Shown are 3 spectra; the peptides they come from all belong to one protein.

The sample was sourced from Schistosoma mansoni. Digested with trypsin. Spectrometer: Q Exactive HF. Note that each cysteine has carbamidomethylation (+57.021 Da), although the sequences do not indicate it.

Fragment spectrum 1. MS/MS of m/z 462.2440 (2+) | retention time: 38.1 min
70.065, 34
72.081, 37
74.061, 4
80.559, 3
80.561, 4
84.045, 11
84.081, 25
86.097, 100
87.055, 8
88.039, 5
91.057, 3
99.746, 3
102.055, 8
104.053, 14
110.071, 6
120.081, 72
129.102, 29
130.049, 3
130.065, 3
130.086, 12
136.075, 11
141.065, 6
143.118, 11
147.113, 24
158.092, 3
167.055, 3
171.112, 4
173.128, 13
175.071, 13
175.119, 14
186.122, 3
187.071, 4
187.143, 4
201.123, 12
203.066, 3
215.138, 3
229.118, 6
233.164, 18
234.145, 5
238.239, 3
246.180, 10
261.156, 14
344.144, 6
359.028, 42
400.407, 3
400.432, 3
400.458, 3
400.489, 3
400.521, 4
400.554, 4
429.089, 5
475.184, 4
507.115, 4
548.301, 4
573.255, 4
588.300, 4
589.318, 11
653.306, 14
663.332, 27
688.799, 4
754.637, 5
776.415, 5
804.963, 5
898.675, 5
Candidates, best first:
1. FLDSSIGGK | confident
Peak identities:
y1+ +K: 147.113
y6+: 548.301
y8+ +LD: 776.415
b2+ +FL: 261.156
b6+: 663.332
y1-H2O+: 129.102
y1-NH3+: 130.086
y2-H2O+: 186.122
a2+: 233.164
imm K-NH3: 84.081
imm L/I: 86.097
imm D: 88.039
imm F: 120.081

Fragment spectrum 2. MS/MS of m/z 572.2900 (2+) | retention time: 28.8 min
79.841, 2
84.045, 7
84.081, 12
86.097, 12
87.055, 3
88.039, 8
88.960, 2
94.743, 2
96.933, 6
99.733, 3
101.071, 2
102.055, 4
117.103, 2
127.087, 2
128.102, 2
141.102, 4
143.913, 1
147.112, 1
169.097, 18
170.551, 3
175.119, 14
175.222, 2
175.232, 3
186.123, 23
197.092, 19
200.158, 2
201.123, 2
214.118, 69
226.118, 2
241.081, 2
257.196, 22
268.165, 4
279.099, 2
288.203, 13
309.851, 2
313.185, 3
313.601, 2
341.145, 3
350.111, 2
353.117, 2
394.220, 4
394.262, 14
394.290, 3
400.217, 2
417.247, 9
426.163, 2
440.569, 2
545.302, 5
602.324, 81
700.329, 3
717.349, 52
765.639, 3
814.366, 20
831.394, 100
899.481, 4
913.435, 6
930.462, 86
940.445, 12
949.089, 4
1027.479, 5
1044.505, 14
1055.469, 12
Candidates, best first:
1. VNVNDGQELR | confident
Peak identities:
y1+ +R: 175.119
y2+ +L: 288.203
y3+ +E: 417.247
y4+ +Q: 545.302
y5+ +G: 602.324
y6+ +D: 717.349
y7+ +N: 831.394
y8+ +V: 930.462
y9+ +N: 1044.505
b2+ +VN: 214.118
b3+ +V: 313.185
y3-NH3+: 400.217
y6-NH3+: 700.329
y7-NH3+: 814.366
y8-NH3+: 913.435
y9-NH3+: 1027.479
b2-NH3+: 197.092
a2+: 186.123
imm E-H2O: 84.045
imm L/I: 86.097
imm N: 87.055
imm D: 88.039
imm Q: 101.071
imm E: 102.055

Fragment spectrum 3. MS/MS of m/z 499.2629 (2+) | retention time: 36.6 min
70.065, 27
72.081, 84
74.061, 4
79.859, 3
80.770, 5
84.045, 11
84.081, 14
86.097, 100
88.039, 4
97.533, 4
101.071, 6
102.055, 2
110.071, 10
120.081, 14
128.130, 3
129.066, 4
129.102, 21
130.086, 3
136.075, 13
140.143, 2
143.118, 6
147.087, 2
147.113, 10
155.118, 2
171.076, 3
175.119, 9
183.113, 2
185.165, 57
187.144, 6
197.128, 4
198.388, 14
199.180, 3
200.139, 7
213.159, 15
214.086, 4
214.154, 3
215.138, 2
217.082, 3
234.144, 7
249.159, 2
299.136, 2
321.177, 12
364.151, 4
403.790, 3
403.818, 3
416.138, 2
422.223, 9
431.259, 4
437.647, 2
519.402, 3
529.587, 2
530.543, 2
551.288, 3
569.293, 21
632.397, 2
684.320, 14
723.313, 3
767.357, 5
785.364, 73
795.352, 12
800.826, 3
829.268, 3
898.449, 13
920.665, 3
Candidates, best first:
1. VLTDFTSSK | confident
Peak identities:
y1+ +K: 147.113
y2+ +S: 234.144
y3+ +S: 321.177
y4+ +T: 422.223
y5+ +F: 569.293
y6+ +D: 684.320
y7+ +T: 785.364
y8+ +L: 898.449
b2+ +VL: 213.159
y1-H2O+: 129.102
y1-NH3+: 130.086
y7-H2O+: 767.357
a2+: 185.165
int. LT-CO: 187.144
int. LT-H2O: 197.128
int. LT: 215.138
int. TD: 217.082
int. TDF: 364.151
imm V: 72.081
imm T: 74.061
imm K-NH3: 84.081
imm L/I: 86.097
imm D: 88.039
imm F: 120.081

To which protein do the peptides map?
Hemicentin-1 (A0A5K4FDL1).